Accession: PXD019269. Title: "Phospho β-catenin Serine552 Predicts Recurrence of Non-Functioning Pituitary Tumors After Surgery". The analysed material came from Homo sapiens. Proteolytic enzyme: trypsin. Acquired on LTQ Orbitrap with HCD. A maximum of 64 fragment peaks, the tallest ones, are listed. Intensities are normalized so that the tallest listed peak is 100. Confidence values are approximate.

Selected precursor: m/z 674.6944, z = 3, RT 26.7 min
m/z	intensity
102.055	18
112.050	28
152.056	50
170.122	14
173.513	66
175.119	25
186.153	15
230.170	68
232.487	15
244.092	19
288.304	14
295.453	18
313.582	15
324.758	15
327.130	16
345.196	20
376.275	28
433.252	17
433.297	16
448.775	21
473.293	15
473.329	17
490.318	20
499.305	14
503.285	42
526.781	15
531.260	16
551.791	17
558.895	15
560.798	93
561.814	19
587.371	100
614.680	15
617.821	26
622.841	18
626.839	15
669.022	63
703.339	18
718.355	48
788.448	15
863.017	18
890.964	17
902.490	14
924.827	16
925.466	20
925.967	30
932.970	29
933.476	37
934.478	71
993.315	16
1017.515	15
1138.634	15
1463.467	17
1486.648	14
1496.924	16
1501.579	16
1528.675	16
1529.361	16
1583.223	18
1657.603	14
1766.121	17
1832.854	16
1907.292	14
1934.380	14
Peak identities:
* 230.170 = cleaved tag
* 345.196 = b1
* 376.275 = y1
* 433.297 = y2
* 473.293 = y3-17
* 490.318 = y3
* 503.285 = b5^2
* 551.791 = b6-18^2
* 560.798 = b6^2
* 587.371 = y4
* 617.821 = b7^2
* 669.022 = prec-17^3
* 718.355 = b9^2
* 788.448 = y6
* 902.490 = y7
* 1017.515 = y8
Call: [TMT6plex]-DSTK[TMT6plex]DDNSNPGGK[TMT6plex] (confidence 99%)
Mods: a TMT 6/10/11-plex tag on the N-terminus, a TMT 6/10/11-plex tag on K4 and a TMT 6/10/11-plex tag on K13 | Elemental formula: C75[13C]12H143N20[15N]3O31 | Calculated monoisotopic mass: 2021.0634 Da | Mass error: -1.0 ppm | Share of listed intensity explained: 38% | Cleavages seen: 8 of 12 | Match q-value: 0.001 | Source protein: Secretogranin-3 (SCG3, Q8WXD2) | Protein's organism: Homo sapiens | Measured neutral mass: 2021.061 Da | Order not fixed by the main ion series: S2-D5, S8-N9